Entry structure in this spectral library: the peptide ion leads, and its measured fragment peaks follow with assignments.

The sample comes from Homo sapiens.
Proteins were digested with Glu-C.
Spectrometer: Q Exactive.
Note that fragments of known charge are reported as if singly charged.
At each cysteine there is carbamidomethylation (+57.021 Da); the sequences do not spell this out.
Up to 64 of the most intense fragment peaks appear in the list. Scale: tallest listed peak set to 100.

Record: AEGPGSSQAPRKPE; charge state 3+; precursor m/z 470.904
101.071 4 immonium Q
102.055 25 immonium E
105.066 3
107.967 6
110.072 15
120.081 4
127.087 26 internal-GP-CO
129.102 58
130.050 5 y1-H2O
136.075 2
148.060 10 y1
155.081 33 internal-GP
166.061 3
169.060 2
173.092 56 a2
174.013 4
175.118 3
197.165 4
201.087 34 b2
208.640 7
212.103 4 internal-GPG
216.098 6 internal-SQ
234.123 3
240.133 3
242.113 3 internal-PGS
242.185 3
245.113 19 y2
251.150 6
258.108 4 b3
271.139 3
281.124 3
299.134 3 internal-GPGS
313.684 2 y5++
338.882 13
356.892 17
374.902 17
379.199 4
440.168 4
570.324 9
626.360 32 y5
690.341 15
697.399 16 y6
698.383 37
792.482 8
811.467 24
825.458 10 y7
827.398 31
867.576 6
905.446 6
912.488 26 y8
922.536 13
939.547 67
966.504 4
999.520 27 y9
1038.527 7 y10-H2O
1056.541 88 y10
1135.575 6 y11-H2O
1153.594 100 y11
1175.579 9
1192.600 16 y12-H2O
1210.616 50 y12
1321.646 5 y13-H2O
1331.629 3
1349.642 7
Match confidence: 0.99